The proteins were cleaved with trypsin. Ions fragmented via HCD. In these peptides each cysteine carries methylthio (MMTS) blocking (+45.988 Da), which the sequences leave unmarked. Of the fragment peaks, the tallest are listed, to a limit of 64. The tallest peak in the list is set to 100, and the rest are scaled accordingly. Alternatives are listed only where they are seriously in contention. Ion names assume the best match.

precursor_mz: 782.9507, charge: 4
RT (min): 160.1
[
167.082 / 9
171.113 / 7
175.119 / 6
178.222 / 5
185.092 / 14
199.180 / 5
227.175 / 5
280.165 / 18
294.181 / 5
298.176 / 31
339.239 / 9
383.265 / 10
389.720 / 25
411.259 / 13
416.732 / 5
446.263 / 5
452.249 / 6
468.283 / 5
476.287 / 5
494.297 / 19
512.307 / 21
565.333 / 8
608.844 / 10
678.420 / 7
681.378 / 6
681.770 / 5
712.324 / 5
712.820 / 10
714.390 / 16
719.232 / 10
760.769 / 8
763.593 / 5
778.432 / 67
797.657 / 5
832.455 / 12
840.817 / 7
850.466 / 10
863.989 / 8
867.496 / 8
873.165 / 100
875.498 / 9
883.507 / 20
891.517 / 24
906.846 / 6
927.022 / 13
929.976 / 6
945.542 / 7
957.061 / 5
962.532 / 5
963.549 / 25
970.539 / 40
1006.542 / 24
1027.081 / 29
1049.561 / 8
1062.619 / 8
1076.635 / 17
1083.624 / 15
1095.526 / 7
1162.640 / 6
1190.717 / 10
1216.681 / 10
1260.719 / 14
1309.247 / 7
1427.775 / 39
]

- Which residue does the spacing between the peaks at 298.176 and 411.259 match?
  The residue matching the gap of 113.083 is leucine or isoleucine (L/I), residue mass 113.084.

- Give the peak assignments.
  175.119 y1 +R, 681.378 y5, 778.432 y6 +P, 389.720 y6²⁺, 891.517 y7 +L, 446.263 y7²⁺, 1006.542 y8 +D, 1216.681 y10 +PL, 608.844 y10²⁺, 1427.775 y12 +PN, 714.390 y12²⁺, 883.507 y15²⁺ +PIK, 927.022 y16²⁺ +S, 970.539 y17²⁺ +S, 1027.081 y18²⁺ +I, 1083.624 y19²⁺ +L, 1260.719 y23²⁺, 840.817 y23³⁺, 1309.247 y24²⁺ +P, 873.165 y24³⁺, 906.846 y25³⁺ +T, 185.092 b2 +PS, 298.176 b3 +L, 411.259 b4 +L, 512.307 b5 +T, 850.466 b9, 963.549 b10 +I, 1076.635 b11 +L, 957.061 b19²⁺, 167.082 b2-H2O, 280.165 b3-H2O, 494.297 b5-H2O, 832.455 b9-H2O, 945.542 b10-H2O, 383.265 a4, 199.180 int LL-CO, 227.175 int LL, 339.239 int PIK, 452.249 int PPGSI, 468.283 int PGSIL, 565.333 int PPGSIL

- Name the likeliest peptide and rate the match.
  PSLLTPPGSILISSPIKPNPLDLPQLQHR
Confidence in the match: 99%
Runners-up: none in contention

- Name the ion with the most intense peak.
  The signal at m/z 873.165 corresponds to y24³⁺, namely the last 24 residues (PPGSILISSPIKPNPLDLPQLQHR), charge 3+.